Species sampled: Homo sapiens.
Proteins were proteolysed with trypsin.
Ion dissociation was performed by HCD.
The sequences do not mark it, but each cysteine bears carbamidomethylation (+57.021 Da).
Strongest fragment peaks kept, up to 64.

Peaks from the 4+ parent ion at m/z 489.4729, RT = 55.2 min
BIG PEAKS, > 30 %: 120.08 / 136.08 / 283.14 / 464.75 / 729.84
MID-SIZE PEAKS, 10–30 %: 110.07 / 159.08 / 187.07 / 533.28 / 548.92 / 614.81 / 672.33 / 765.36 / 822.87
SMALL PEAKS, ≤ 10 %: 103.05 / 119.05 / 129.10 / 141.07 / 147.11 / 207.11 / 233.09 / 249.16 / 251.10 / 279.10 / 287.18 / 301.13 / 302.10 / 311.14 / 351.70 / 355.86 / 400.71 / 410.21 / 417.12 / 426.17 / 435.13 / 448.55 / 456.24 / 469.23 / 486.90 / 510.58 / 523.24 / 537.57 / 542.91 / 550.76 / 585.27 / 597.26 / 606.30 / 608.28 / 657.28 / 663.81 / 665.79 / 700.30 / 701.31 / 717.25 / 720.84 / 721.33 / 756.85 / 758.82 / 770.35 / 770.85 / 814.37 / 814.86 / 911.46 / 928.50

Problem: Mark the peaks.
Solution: 110.07 [H immonium] | 120.08 [F immonium] | 129.10 [y1-H2O] | 136.08 [Y immonium] | 147.11 [y1] | 159.08 [int(DA-CO)] | 187.07 [int(DA)] | 251.10 [int(YD-CO)] | 279.10 [int(YD)] | 283.14 [a2] | 287.18 [y4++] | 301.13 [int(YH)] | 302.10 [int(DAD)] | 311.14 [b2] | 351.70 [y5++] | 355.86 [y8+++] | 410.21 [y9+++] | 417.12 [int(DADD)] | 448.55 [y10+++] | 456.24 [y7-NH3++] | 464.75 [y7++] | 486.90 [y11+++] | 510.58 [y12+++] | 533.28 [y8++] | 548.92 [y13+++] | 606.30 [y9-NH3++] | 614.81 [y9++] | 663.81 [y10-NH3++] | 672.33 [y10++] | 720.84 [y11-H2O++] | 721.33 [y11-NH3++] | 729.84 [y11++] | 756.85 [y12-NH3++] | 765.36 [y12++] | 822.87 [y13++] | 911.46 [y7-NH3] | 928.50 [y7]

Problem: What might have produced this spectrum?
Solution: FYDADDYHPEENRRK [99%]

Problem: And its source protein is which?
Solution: Probable gluconokinase (IDNK, Q5T6J7), residues 32 to 46.